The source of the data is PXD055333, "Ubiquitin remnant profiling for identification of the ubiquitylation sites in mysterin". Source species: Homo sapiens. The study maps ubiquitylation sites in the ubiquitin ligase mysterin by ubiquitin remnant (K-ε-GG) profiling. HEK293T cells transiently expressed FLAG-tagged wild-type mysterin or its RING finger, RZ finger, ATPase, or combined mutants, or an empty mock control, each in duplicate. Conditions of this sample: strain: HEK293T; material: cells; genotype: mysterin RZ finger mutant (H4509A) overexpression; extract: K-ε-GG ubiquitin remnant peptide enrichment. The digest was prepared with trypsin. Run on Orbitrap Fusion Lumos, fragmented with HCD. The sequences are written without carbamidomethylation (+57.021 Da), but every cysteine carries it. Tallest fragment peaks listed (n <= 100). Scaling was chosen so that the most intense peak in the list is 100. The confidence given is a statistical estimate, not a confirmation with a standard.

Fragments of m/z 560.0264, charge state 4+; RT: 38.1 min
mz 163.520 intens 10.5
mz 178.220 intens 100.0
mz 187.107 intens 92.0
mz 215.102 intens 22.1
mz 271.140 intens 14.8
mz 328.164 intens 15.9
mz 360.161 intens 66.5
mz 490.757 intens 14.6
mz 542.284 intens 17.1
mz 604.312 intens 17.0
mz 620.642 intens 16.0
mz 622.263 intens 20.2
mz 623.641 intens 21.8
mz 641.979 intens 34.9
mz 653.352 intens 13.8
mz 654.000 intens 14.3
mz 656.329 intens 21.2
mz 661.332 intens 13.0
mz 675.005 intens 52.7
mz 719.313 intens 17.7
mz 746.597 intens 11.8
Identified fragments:
| m/z | ion |
|---|---|
| 187.11 | a2 |
| 215.10 | b2 |
| 328.16 | y6-CH4SO++ |
| 360.16 | y6++ |
| 622.26 | y5 |
| 641.98 | y15+++ |
| 675.01 | y16+++ |
| 719.31 | y6 |
Peptide candidates:
1. DVVK[GG]QQGLRQDHPGQM[Oxidation]DR (confidence 0.60)
Measured neutral mass: 2236.076 Da